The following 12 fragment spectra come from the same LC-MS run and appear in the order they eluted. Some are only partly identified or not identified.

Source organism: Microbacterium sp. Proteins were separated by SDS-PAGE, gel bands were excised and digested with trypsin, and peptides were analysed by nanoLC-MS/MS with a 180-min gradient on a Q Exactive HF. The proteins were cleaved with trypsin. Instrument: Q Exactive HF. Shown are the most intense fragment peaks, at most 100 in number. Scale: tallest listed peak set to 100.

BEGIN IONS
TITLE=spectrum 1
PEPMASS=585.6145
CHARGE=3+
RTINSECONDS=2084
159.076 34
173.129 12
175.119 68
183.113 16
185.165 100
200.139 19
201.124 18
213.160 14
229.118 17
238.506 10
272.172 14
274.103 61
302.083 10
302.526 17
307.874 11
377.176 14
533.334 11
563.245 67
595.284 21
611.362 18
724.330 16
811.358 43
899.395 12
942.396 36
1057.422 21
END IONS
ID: unassigned

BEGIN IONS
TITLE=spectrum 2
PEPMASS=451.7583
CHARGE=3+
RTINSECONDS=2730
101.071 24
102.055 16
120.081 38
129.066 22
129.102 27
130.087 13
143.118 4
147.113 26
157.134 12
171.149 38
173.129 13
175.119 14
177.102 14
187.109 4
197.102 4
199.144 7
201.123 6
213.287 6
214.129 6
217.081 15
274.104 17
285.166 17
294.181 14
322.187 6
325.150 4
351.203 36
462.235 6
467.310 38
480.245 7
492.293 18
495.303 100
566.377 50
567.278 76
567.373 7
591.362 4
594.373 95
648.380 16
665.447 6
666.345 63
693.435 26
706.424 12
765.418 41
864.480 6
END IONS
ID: no reliable match

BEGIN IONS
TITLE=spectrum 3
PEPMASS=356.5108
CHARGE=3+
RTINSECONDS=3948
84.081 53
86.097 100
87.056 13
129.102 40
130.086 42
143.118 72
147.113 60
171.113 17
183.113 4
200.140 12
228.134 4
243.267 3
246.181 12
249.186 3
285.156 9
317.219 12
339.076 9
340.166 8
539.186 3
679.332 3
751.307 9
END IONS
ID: unassigned

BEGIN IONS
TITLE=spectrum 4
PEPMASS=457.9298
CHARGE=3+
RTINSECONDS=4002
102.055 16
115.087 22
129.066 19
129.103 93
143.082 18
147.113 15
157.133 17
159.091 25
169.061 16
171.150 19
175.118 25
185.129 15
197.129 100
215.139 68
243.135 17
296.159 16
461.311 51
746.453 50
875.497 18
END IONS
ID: no confident match

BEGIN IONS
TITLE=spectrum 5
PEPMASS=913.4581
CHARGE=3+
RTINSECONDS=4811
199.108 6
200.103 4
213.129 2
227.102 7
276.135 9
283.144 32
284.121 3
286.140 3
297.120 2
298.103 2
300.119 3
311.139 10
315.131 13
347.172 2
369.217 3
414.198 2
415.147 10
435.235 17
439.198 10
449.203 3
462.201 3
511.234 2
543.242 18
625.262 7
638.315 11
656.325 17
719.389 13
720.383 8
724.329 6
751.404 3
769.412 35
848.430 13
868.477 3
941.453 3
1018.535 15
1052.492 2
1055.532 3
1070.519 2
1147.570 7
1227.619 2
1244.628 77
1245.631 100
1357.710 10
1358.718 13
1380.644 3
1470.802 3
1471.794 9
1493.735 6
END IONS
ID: none found
Part of the spectrum fits: YFQADVPSDDKLIPEGIEGQVPYR, 3+, precursor 912.79. Ions: b2 311.139, y3 435.235, b3 439.198, b5 625.262, y6 719.389, b6 724.329, y7 848.430, y9 1018.535, y10 1147.570, y11 1244.628, y12 1357.710, y13 1470.802

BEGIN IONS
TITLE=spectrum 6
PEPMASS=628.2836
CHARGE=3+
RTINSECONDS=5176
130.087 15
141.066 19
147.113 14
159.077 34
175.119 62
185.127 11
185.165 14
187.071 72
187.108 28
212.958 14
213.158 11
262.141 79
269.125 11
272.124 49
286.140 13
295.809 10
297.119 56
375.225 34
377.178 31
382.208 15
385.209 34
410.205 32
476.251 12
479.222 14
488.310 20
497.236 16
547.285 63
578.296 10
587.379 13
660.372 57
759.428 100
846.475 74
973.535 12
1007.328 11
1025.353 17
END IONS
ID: no confident match

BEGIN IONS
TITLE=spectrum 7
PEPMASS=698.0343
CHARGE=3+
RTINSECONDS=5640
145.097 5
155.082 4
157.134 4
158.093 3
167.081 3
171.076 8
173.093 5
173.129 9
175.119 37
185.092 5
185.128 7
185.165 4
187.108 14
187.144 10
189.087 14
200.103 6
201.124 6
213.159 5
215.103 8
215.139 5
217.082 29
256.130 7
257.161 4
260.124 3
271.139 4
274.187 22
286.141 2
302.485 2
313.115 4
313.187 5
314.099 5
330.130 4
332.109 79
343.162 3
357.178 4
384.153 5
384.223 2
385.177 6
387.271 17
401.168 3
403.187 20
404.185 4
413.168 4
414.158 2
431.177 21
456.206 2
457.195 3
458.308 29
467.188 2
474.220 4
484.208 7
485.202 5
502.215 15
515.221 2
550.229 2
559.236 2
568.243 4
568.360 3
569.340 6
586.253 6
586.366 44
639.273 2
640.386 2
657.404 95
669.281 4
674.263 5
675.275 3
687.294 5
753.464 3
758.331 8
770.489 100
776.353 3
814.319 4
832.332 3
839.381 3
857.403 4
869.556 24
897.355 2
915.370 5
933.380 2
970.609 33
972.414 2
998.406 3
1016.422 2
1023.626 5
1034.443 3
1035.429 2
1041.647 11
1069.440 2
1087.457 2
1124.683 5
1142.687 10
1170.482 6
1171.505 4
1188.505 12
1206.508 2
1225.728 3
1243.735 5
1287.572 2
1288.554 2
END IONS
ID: GADVRTYAGGSAIDTAQLAVR
Est. probability: 0.50
Matched peaks:
158.093 y1-NH3
175.119 y1
257.161 y2-NH3
274.187 y2
286.141 int ADV
313.187 int AQL
343.162 b4
384.223 int AQLA
458.308 y4
569.340 y5-NH3
586.366 y5
657.404 y6

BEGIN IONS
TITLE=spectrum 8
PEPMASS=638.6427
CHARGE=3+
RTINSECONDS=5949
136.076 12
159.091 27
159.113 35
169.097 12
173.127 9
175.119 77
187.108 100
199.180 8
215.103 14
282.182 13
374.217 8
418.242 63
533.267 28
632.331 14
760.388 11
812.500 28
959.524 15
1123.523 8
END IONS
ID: no confident match

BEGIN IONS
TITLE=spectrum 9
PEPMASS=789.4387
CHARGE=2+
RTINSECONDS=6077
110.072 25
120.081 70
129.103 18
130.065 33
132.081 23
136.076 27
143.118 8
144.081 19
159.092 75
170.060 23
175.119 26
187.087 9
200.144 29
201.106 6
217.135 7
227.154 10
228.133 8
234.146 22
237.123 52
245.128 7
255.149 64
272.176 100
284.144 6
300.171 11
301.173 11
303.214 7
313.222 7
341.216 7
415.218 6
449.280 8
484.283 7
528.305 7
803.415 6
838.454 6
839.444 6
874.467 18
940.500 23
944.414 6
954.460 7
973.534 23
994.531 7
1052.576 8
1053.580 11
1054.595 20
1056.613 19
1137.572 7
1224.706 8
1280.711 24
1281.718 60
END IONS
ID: no reliable match

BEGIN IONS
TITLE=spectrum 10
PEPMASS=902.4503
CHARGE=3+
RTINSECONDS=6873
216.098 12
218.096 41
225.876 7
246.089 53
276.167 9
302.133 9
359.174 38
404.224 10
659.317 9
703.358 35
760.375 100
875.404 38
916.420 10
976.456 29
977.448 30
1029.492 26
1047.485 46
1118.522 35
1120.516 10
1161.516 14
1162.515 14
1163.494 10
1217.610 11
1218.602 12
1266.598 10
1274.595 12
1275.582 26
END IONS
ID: unassigned
Part of the spectrum fits: NMITGAAQMDGAILVVAATDGPMAQTR, 3+, precursor 901.78. Ions: b2 246.089, y2 276.167, b3 359.174, y3 404.224, b7 659.317, y6 703.358, y7 760.375, y8 875.404, y9 976.456, y10 1047.485, y11 1118.522, b13 1274.595

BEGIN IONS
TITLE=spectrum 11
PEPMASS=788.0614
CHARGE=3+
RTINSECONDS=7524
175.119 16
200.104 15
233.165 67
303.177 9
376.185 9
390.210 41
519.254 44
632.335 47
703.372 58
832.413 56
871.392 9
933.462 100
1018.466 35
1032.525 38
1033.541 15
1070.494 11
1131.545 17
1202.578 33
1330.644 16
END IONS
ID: none found

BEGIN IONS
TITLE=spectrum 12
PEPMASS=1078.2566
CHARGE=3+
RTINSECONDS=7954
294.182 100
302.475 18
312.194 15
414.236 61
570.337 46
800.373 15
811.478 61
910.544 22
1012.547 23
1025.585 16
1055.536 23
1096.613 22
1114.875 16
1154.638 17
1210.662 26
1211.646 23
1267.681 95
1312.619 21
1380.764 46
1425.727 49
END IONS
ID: unknown